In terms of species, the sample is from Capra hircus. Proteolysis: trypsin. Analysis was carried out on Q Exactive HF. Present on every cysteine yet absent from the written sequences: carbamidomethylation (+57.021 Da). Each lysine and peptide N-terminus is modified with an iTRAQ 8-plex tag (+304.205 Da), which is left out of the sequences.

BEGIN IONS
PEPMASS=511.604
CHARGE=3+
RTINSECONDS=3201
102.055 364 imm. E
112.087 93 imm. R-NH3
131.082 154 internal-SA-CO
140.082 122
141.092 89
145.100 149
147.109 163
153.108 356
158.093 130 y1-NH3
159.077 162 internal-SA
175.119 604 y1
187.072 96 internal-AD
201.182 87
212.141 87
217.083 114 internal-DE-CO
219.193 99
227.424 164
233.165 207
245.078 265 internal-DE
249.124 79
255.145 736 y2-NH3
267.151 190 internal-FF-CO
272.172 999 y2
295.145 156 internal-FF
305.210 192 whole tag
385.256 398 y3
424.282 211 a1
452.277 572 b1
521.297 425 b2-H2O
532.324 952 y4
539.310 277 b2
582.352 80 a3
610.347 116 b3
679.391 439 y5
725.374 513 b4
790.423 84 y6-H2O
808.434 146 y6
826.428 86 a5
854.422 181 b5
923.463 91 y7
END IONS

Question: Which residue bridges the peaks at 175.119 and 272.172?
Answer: Observed 97.053, residue mass 97.053, matched to proline (P).

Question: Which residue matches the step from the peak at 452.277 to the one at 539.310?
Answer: The spacing of 87.033 matches serine (S), whose residue mass is 87.032.

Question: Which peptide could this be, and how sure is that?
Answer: FSADEFFIPR (prob. 99%)